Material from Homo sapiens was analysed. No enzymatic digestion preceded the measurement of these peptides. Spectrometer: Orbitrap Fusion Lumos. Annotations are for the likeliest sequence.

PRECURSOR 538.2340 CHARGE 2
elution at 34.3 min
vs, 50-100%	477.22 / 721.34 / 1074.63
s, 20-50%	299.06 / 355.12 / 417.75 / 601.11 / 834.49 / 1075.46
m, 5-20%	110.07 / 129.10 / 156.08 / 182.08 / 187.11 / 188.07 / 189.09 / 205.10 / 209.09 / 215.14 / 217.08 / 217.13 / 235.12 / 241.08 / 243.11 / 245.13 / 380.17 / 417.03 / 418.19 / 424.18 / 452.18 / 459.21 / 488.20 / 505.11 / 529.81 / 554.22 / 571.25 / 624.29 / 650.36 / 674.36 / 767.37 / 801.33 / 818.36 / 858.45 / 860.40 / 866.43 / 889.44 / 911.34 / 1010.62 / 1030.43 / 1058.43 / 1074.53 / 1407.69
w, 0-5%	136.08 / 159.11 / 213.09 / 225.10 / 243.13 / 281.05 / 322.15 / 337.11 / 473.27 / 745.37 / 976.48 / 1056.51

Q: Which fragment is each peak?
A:
y1 +H: 156.08
y2 +S: 243.11
y3 +H: 380.17
y4 +P: 477.22
y5 +F: 624.29
y6 +P: 721.34
y7²⁺ +N: 418.19
b2 +[Gln->pyro-Glu]-QE: 241.08
b3 +N: 355.12
b4 +P: 452.18
y2-H2O: 225.10
y4-H2O: 459.21
y7-NH3: 818.36
b3-H2O: 337.11
a2: 213.09
a4: 424.18
int PHS: 322.15
imm. H: 110.07

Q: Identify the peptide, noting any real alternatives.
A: [Gln->pyro-Glu]-QENPFPHSH
How sure: 0.99
Not ruled out: none found

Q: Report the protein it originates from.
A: A-kinase anchor protein 11 (AKAP11, Q9UKA4), residues 1062 to 1070.

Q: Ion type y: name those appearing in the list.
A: y1, y2, y3, y4, y5, y6 and y7.

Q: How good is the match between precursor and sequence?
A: Theoretical m/z 538.2332; mass error +1.4 ppm.